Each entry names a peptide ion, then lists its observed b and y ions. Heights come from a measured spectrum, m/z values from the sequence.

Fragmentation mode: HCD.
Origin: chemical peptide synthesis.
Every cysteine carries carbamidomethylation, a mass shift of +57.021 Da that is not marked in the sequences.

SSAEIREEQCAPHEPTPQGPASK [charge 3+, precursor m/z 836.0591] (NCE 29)
(147.113 13%) y1
(234.145 16%) y2
(402.235 12%) y4
(459.256 18%) y5
(574.788 8%) y11++
(595.759 6%) b10++
(623.315 36%) y12++
(684.367 27%) y7
(748.333 63%) b13++
(812.855 97%) b14++
(882.468 100%) y9
(902.421 8%) b8
(911.905 25%) b16++
(1011.511 17%) y10
(1024.461 31%) b18++
(1030.480 13%) b9
(1052.971 32%) b19++
(1137.016 15%) b21++
(1180.532 10%) b22++
(1190.511 7%) b10
(1245.622 17%) y12
(1261.548 43%) b11
(1624.702 8%) b14

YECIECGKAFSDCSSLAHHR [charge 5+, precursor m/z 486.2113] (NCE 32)
(175.119 51%) y1
(225.122 26%) y3++
(260.641 19%) y4++
(293.113 42%) b2
(312.178 48%) y2
(317.183 25%) y5++
(323.156 14%) y8+++
(360.699 55%) y6++
(404.215 100%) y7++
(449.237 56%) y3
(453.144 72%) b3
(484.230 50%) y8++
(520.274 73%) y4
(541.743 14%) y9++
(556.231 7%) b9++
(566.228 18%) b4
(578.260 17%) y15+++
(585.259 14%) y10++
(633.358 22%) y5
(658.794 7%) y11++
(694.312 10%) y12++
(695.271 7%) b5
(720.390 18%) y6
(807.422 13%) y7
(1111.455 3%) b9
(1169.512 4%) y10

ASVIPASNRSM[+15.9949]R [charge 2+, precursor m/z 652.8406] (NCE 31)
(159.076 8%) b2
(175.119 32%) y1
(258.145 100%) b3
(371.229 21%) b4
(409.186 4%) y3
(467.730 42%) y8++
(492.267 15%) b10++
(524.272 16%) y9++
(573.806 9%) y10++
(617.322 14%) y11++
(766.362 3%) y6
(837.400 3%) y7
(896.495 5%) b9
(934.452 55%) y8
(983.527 7%) b10
(1130.562 9%) b11

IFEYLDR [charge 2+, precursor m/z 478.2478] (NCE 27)
(175.119 11%) y1
(261.160 30%) b2
(283.650 1%) y4++
(290.146 4%) y2
(348.172 1%) y5++
(390.202 5%) b3
(403.230 9%) y3
(421.706 5%) y6++
(553.266 1%) b4
(566.293 37%) y4
(695.336 100%) y5
(842.404 47%) y6